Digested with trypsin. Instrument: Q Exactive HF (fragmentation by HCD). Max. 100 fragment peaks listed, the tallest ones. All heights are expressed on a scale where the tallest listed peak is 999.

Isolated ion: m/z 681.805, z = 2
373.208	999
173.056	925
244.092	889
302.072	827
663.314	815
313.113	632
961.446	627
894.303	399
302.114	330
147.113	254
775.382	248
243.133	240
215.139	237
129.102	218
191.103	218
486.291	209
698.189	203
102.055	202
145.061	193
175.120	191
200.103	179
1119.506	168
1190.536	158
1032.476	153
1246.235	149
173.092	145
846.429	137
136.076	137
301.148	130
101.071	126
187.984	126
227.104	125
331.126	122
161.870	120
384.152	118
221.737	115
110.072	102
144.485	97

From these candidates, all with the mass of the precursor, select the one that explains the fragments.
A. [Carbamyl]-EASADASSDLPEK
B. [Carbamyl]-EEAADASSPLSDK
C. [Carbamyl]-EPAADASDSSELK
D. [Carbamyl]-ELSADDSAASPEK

A
The matched b and y ions number 12 for A, 3 for B, 3 for C and 4 for D.

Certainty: fairly high, 90%
Assigned peaks:
- 373.21: y3
- 173.06: b1
- 244.09: b2
- 313.11: b3-H2O
- 961.45: y9
- 147.11: y1
- 775.38: y7
- 129.10: y1-H2O
- 486.29: y4
- 102.06: E immonium
- 145.06: a1
- 1119.51: y11
- 1190.54: y12
- 1032.48: y10
- 846.43: y8
- 227.10: int. PE
- 331.13: b3
- 384.15: b4-H2O